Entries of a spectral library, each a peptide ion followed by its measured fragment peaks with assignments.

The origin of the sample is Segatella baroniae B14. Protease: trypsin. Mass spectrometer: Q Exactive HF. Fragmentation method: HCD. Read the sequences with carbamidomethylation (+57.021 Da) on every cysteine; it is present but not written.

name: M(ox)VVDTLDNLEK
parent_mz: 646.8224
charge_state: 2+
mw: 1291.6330
mz: [105.271, 110.097, 116.278, 127.087, 129.102, 130.032, 130.086, 136.075, 138.091, 147.113, 148.042, 155.118, 174.095, 183.113, 202.090, 215.103, 219.116, 228.134, 230.078, 247.111, 254.150, 254.186, 258.145, 264.170, 276.155, 282.181, 298.139, 312.155, 316.150, 318.184, 328.168, 343.161, 346.179, 389.239, 397.205, 427.181, 445.190, 461.206, 486.255, 503.281, 544.257, 557.293, 559.233, 578.298, 583.274, 601.282, 614.823, 618.308, 641.280, 655.293, 658.304, 672.320, 726.368, 731.392, 754.367, 771.389, 832.440, 929.457, 930.448, 947.467, 1028.525, 1046.534, 1145.603, 1155.590]
I: [2, 5, 2, 6, 3, 4, 3, 1, 3, 5, 3, 30, 1, 5, 2, 1, 100, 2, 2, 38, 4, 3, 4, 2, 5, 8, 2, 2, 2, 2, 2, 4, 23, 5, 2, 1, 2, 2, 2, 15, 2, 2, 3, 4, 2, 2, 8, 12, 2, 2, 3, 4, 2, 10, 2, 4, 17, 4, 4, 42, 4, 53, 5, 8]
ion: [null, null, null, null, "y1-H2O", null, "y1-NH3", null, null, "y1", null, null, null, "b2-CH4SO", null, "internal VD", "a2", "internal NL", "internal DN", "b2", null, null, "y2-H2O", null, "y2", "b3-CH4SO", "internal VDT-H2O", null, "internal VDT", "a3", "b3-H2O", "internal LDN", "b3", "y3", "b4-CH4SO", null, "internal DTLD", "b4", "y4-NH3", "y4", null, null, null, null, null, "y5-NH3", "precursor-CH4SO++", "y5", null, null, null, null, "b7-CH4SO", "y6", null, null, "y7", "y8-H2O", "y8-NH3", "y8", "y9-H2O", "y9", "y10", null]
P(correct): 0.99

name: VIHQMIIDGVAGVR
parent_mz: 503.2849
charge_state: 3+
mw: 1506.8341
mz: [104.053, 110.071, 129.102, 136.075, 143.118, 147.113, 157.096, 158.092, 175.119, 185.165, 201.123, 226.118, 228.134, 229.117, 237.123, 244.129, 244.165, 251.148, 253.129, 257.160, 258.649, 266.124, 267.162, 272.123, 273.673, 274.188, 286.139, 291.164, 296.170, 299.061, 314.181, 331.208, 339.199, 347.706, 350.218, 367.246, 379.153, 379.208, 385.218, 397.164, 402.245, 407.199, 478.276, 482.253, 501.313, 510.248, 533.319, 538.243, 558.335, 581.322, 592.285, 609.317, 623.332, 655.350, 656.344, 673.362, 694.407, 705.374, 722.400, 768.434, 786.445, 835.481, 894.448, 1007.534]
I: [2, 11, 13, 3, 2, 3, 3, 8, 21, 3, 2, 4, 4, 6, 3, 2, 2, 2, 2, 5, 2, 14, 17, 4, 3, 3, 4, 12, 3, 6, 7, 33, 6, 12, 18, 6, 4, 4, 10, 7, 100, 3, 39, 4, 13, 12, 5, 6, 69, 8, 3, 69, 7, 7, 4, 85, 8, 3, 46, 6, 23, 5, 3, 9]
ion: ["immonium M", "immonium H", "internal GV-CO", null, null, null, "internal GV", "y1-NH3", "y1", "a2", "internal ID-CO", null, "internal GVA", "internal ID", null, null, null, "internal IH", null, "y2-NH3", null, "internal HQ", null, "internal DGV", null, "y2", "internal IDG", null, null, null, "y3-NH3", "y3", null, null, "b3", null, null, "internal IHQ", "y4-NH3", "internal HQM", "y4", null, "b4", null, "y5", "internal IHQM", null, null, "y6", "a5", "b5-NH3", "b5", null, "y7-H2O", null, "y7", "a6", "b6-NH3", "b6", "y8-H2O", "y8", "b7", null, "b9"]
P(correct): 0.99

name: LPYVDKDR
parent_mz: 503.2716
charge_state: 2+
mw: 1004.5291
mz: [70.066, 70.258, 72.081, 84.045, 84.081, 86.097, 88.375, 98.060, 104.053, 110.072, 111.678, 112.087, 124.039, 126.055, 129.102, 130.087, 133.061, 136.076, 141.066, 147.113, 158.093, 160.079, 173.128, 175.119, 183.149, 211.144, 233.128, 235.144, 244.093, 261.123, 290.146, 299.061, 316.672, 360.192, 374.209, 398.203, 415.036, 418.241, 437.724, 438.219, 445.281, 446.730, 475.219, 475.300, 488.256, 494.267, 516.242, 533.268, 535.300, 559.295, 615.312, 632.337, 649.350, 690.328, 700.325, 718.334, 762.433, 778.374, 795.400, 805.358, 892.453]
I: [47, 1, 3, 1, 5, 29, 2, 2, 2, 5, 1, 1, 2, 1, 5, 1, 1, 12, 1, 3, 1, 1, 3, 18, 15, 11, 26, 4, 2, 18, 2, 2, 1, 3, 4, 13, 1, 16, 2, 2, 1, 100, 3, 1, 2, 3, 1, 24, 1, 2, 1, 41, 1, 2, 1, 1, 1, 1, 40, 2, 13]
ion: ["immonium P", null, "immonium V", null, "immonium K-NH3", "immonium L/I", null, null, null, null, null, "immonium R-NH3", null, null, null, null, null, "immonium Y", null, null, "y1-NH3", null, null, "y1", "a2", "b2", "internal PY-CO", null, null, "internal PY", "y2", null, "y5++", "internal PYV", "b3", "y6++", null, "y3", "y7-H2O++", "y7-NH3++", null, "y7++", "internal PYVD", null, null, "precursor-H2O++", "y4-NH3", "y4", null, null, "y5-NH3", "y5", null, null, null, null, null, "y6-NH3", "y6", null, "y7"]
P(correct): 0.99

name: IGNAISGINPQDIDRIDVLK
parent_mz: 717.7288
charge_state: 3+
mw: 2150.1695
mz: [158.092, 171.113, 172.071, 186.087, 199.180, 226.118, 228.133, 232.140, 240.133, 243.108, 249.159, 258.144, 260.197, 277.154, 283.143, 285.155, 299.170, 311.137, 311.171, 328.198, 339.164, 355.195, 356.192, 359.266, 386.240, 424.220, 425.221, 483.292, 597.337, 656.366, 704.370, 711.416, 713.387, 743.478, 770.413, 774.393, 798.442, 824.460, 825.463, 833.436, 841.956, 895.500, 896.502, 898.497, 902.410, 934.015, 934.500, 953.466, 971.587, 1008.582, 1009.590, 1019.542, 1020.058, 1052.527, 1086.626, 1122.668, 1165.613, 1311.725, 1324.658, 1325.637, 1423.701, 1425.765, 1536.807, 1537.782]
I: [10, 12, 10, 11, 10, 9, 9, 14, 9, 24, 19, 17, 19, 13, 61, 42, 11, 71, 21, 24, 10, 10, 42, 15, 12, 20, 21, 78, 18, 54, 9, 9, 31, 14, 9, 9, 28, 17, 24, 10, 100, 30, 58, 43, 10, 12, 9, 14, 18, 13, 32, 17, 13, 9, 13, 21, 10, 68, 16, 9, 10, 24, 11, 9]
ion: ["internal NA-CO", "b2", "internal GN", "internal NA", null, "internal PQ", "internal IN", null, "internal ISG-H2O", "internal GNA", null, "internal ISG", "y2", null, null, "b3", "internal NAI", null, null, "a4", "b4-NH3", null, "b4", "y3", null, null, null, null, null, "y11++", null, null, "y12++", "y6", null, "b15-NH3++", "y14++", null, null, "y15-NH3++", "y15++", null, null, "y16++", null, "y17++", null, null, "y8", null, null, "y19++", null, null, null, null, null, "y11", null, null, null, "y12", null, null]
P(correct): 0.99

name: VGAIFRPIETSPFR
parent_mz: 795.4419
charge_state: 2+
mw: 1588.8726
mz: [110.071, 120.081, 129.102, 130.087, 136.076, 147.113, 157.097, 158.093, 175.119, 198.850, 198.874, 198.976, 198.999, 207.113, 216.098, 217.134, 228.134, 235.107, 242.150, 245.128, 262.153, 287.148, 294.181, 313.223, 339.129, 341.219, 402.214, 419.239, 457.242, 458.152, 489.246, 506.270, 557.219, 607.319, 627.355, 644.388, 736.360, 742.378, 773.430, 780.440, 786.442, 786.935, 829.368, 897.425, 902.471, 915.509, 916.518, 946.499, 957.973, 969.500, 973.508, 983.571, 1084.583, 1085.565, 1086.581, 1143.639, 1144.659, 1153.627, 1171.644, 1232.644, 1298.653, 1387.785, 1415.761, 1433.779]
I: [15, 18, 17, 10, 61, 13, 11, 6, 44, 19, 9, 12, 7, 14, 7, 7, 29, 6, 6, 7, 7, 7, 14, 21, 6, 7, 37, 9, 8, 12, 7, 7, 6, 46, 16, 32, 7, 15, 26, 18, 28, 37, 7, 6, 9, 6, 11, 100, 9, 7, 7, 37, 14, 22, 9, 11, 6, 8, 36, 31, 9, 14, 19, 11]
ion: [null, "immonium F", "a2", null, null, null, "b2", "y1-NH3", "y1", null, null, null, null, null, null, "internal PF-CO", "b3", null, "internal GAI", "internal PF", null, null, null, "a4", null, "b4", "y3-NH3", "y3", null, null, "y4-NH3", "y4", null, "y5", "b6-NH3", "b6", "y6", null, null, null, "precursor-H2O++", "precursor-NH3++", null, null, null, null, null, "y8", null, null, null, "b9", "y9-H2O", "y9-NH3", null, null, null, "b11-H2O", "b11", "y10-NH3", null, null, "b13", "y12"]
P(correct): 0.99